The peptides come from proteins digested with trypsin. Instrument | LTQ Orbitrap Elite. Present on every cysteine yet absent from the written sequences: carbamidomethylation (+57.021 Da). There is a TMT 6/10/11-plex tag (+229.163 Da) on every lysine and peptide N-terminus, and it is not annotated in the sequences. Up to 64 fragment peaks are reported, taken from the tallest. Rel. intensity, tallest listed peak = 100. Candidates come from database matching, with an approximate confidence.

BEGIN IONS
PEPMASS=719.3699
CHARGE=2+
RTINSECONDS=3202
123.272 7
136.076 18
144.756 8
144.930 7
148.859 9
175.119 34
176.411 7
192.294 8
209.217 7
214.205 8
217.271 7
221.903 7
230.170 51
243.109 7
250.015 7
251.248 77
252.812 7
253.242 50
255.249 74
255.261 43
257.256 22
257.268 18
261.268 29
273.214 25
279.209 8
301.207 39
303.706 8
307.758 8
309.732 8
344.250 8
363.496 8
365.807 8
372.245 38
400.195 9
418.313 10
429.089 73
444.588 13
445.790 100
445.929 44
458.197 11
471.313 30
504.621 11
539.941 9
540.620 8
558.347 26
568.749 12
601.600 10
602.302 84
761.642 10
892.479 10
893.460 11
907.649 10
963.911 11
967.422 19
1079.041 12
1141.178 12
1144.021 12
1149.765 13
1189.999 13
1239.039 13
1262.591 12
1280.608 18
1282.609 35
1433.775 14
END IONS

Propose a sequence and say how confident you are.
  AAVSYDGQNQR (almost certain, 99%)

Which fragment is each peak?
Y immonium	136.076
y1	175.119
tag ion	230.170
a1	273.214
b1	301.207
a2	344.250
b2	372.245
y3-NH3	400.195
b3	471.313
b4	558.347
y5	602.302
b7	893.460
y8	967.422